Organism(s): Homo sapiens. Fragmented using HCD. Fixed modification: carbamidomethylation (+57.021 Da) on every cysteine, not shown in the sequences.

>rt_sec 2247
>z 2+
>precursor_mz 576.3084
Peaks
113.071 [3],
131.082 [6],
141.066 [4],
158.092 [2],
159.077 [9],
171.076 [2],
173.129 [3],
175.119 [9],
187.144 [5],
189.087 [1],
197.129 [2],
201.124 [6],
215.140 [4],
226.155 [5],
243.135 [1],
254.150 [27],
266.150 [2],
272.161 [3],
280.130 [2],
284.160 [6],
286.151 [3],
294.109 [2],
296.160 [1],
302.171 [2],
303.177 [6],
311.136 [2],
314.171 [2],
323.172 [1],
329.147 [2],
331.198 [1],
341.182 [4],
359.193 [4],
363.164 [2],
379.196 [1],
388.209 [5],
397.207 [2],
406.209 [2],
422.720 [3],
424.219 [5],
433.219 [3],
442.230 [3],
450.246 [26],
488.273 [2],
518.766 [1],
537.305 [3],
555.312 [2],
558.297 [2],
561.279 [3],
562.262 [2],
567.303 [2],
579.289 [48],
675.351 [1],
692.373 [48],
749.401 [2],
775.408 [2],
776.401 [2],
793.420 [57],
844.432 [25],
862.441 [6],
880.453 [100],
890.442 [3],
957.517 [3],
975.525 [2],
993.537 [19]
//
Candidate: GTLSTLEFQR, probability 70%; GTLSTIEFQR, probability 25%
Fragment matches, assuming the first:
- y1 +R, 175.119
- y2 +Q, 303.177
- y3 +F, 450.246
- y4 +E, 579.289
- y5 +L, 692.373
- y6 +T, 793.420
- y7 +S, 880.453
- y8 +L, 993.537
- b2 +GT, 159.077
- b3 +L, 272.161
- b4 +S, 359.193
- y1-NH3, 158.092
- y2-NH3, 286.151
- y3-NH3, 433.219
- y4-H2O, 561.279
- y4-NH3, 562.262
- y5-NH3, 675.351
- y6-H2O, 775.408
- y6-NH3, 776.401
- y6-H2O(2+), 388.209
- y7-H2O, 862.441
- y8-H2O, 975.525
- b2-H2O, 141.066
- b3-H2O, 254.150
- b4-H2O, 341.182
- b5-H2O, 442.230
- b6-H2O, 555.312
- a2, 131.082
- a4, 331.198
- parent-H2O(2+), 567.303
- internal ST-H2O, 171.076
- internal LS-CO, 173.129
- internal TL-CO, 187.144
- internal ST, 189.087
- internal TL-H2O, 197.129
- internal LS, 201.124
- internal TL, 215.140
- internal LE, 243.135
- internal TLS-H2O, 284.160
- internal TLS, 302.171